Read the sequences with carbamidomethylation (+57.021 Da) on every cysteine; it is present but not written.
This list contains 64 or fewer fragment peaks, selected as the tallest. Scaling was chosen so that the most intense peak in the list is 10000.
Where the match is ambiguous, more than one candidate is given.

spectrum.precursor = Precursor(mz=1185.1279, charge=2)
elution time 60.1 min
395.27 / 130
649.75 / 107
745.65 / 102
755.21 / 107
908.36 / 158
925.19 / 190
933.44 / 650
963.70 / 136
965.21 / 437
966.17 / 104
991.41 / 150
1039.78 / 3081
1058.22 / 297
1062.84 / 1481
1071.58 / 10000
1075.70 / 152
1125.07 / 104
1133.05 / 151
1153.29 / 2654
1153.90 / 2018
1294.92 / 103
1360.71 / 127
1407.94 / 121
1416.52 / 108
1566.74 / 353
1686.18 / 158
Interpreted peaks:
1075.70 y9
965.21 y16 2+
1294.92 b11
1407.94 b12
Sequences that fit:
1. IDPDNLEILRDLSLLQAQM(ox)R (confidence 90%)
Calculated monoisotopic mass: 2368.2420 Da; Mass error: -0.3 ppm; Intensity explained: 4%; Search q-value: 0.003; Precursor neutral mass: 2368.241 Da

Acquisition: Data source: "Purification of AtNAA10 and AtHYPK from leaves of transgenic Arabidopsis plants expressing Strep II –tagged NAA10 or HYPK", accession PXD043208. Derived from Arabidopsis thaliana. Experimental condition: material: leaf; time: 6 weeks after germination; medium: soil, short-day; extract: Strep-Tactin XT affinity pull-down eluate. The proteins were cleaved with trypsin. The instrument was Q Exactive HF, and the fragmentation method was CID. Fragment tolerance: 0.5 m/z.